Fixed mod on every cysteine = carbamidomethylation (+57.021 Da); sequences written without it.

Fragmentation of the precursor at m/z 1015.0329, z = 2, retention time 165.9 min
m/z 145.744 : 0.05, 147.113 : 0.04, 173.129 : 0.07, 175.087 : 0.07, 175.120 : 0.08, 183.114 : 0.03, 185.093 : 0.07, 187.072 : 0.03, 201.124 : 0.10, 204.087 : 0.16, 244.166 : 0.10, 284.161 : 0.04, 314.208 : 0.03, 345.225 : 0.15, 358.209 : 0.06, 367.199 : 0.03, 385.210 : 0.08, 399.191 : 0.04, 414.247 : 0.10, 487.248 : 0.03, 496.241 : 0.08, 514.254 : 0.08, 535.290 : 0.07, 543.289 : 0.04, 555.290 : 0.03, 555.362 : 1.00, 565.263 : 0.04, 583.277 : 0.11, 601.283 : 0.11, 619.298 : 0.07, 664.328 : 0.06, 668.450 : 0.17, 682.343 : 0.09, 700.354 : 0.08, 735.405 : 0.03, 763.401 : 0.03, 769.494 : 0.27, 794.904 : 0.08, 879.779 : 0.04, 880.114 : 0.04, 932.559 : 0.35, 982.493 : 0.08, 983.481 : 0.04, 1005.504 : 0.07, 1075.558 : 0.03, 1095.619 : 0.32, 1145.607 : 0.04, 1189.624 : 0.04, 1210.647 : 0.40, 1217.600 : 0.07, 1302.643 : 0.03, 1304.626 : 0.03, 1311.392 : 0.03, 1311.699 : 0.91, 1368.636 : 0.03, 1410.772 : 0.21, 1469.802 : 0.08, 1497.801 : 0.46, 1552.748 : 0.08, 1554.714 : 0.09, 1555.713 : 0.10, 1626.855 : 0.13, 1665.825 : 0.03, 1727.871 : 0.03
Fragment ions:
- 175.120: y1
- 345.225: y3
- 555.362: y5
- 668.450: y6
- 769.494: y7
- 932.559: y8
- 1095.619: y9
- 1210.647: y10
- 1311.699: y11
- 1410.772: y12
- 1497.801: y13
- 1626.855: y14
- 1727.871: y15
- 201.124: b2
- 619.298: b6
- 183.114: b2-H2O
- 284.161: b3-H2O
- 385.210: b4-H2O
- 514.254: b5-H2O
- 601.283: b6-H2O
- 700.354: b7-H2O
- 173.129: a2
Top hit: VTTTESVTDYYTLPIGIR
Probability: 99%
Mods: none
Formula: C91H145N21O31
Monoisotopic mass: 2028.0415 Da
Error: +4.8 ppm
Explained intensity: 68%
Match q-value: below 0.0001
Organism: Mus musculus
Order not fixed by the main ion series: V1-T2, P14-I15, G16-I17

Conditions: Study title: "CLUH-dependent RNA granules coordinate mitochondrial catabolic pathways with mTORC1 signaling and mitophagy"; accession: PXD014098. The sample was prepared from Mus musculus. Proteins extracted in 4% SDS, acetone precipitated, reduced/alkylated, LysC/trypsin digested, SDB-RPS StageTip desalted; Easy nLC 1000 with 50 cm C18 column, 240 min gradient, Q Exactive Plus DDA top10 HCD; MaxQuant LFQ. Sample details: material: primary hepatocytes; genotype: liver-specific Cluh knockout. The peptides come from proteins digested with trypsin. Peptides were fragmented with HCD.